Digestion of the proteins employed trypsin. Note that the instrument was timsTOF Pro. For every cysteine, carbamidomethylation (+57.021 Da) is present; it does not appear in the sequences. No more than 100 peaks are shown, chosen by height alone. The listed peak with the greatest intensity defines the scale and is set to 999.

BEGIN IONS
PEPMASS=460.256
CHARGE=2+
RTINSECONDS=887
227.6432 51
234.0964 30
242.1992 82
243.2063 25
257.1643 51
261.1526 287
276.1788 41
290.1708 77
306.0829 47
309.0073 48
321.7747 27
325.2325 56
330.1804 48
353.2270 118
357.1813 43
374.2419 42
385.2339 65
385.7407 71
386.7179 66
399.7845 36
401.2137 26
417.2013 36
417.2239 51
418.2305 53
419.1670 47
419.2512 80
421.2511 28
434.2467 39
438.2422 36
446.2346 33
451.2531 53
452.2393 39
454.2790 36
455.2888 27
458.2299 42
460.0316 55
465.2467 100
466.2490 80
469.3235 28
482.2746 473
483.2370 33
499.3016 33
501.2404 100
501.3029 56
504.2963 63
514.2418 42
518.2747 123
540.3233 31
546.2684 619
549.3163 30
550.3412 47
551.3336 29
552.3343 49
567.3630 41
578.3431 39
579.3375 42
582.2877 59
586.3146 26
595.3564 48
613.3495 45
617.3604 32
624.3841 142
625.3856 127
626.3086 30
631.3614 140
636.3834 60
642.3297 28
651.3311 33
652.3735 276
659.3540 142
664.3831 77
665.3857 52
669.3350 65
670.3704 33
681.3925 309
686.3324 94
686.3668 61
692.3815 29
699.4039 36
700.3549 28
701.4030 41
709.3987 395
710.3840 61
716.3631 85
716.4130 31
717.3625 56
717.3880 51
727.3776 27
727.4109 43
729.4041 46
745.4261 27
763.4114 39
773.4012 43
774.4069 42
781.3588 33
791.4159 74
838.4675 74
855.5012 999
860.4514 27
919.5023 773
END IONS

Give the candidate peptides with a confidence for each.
{"RLM[+15.9949]EIGGK": 0.99}

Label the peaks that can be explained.
242.20 is a2, 261.15 is y3, 330.18 is b5++, 353.23 is b3-CH4SO, 374.24 is y4, 417.22 is b3, 451.25 is p-H2O++, 482.27 is b4-CH4SO, 518.27 is a4, 546.27 is b4, 586.31 is y6-CH4SO, 595.36 is b5-CH4SO, 631.36 is a5, 642.33 is b5-NH3, 652.37 is b6-CH4SO, 659.35 is b5, 699.40 is y7-CH4SO, 709.40 is b7-CH4SO, 716.36 is b6, 717.36 is b6 isotope, 763.41 is y7, 773.40 is b7, 774.41 is b7 isotope, 919.50 is p

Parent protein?
Porphobilinogen deaminase (hemC, B8GXG1), residues 63 to 70.

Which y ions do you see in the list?
y3, y4 and y7.

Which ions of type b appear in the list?
b3, b4, b5, b6 and b7.

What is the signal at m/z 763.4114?
At m/z 763.4114: y7, corresponding to the last 7 residues (LMEIGGK), charge 1+.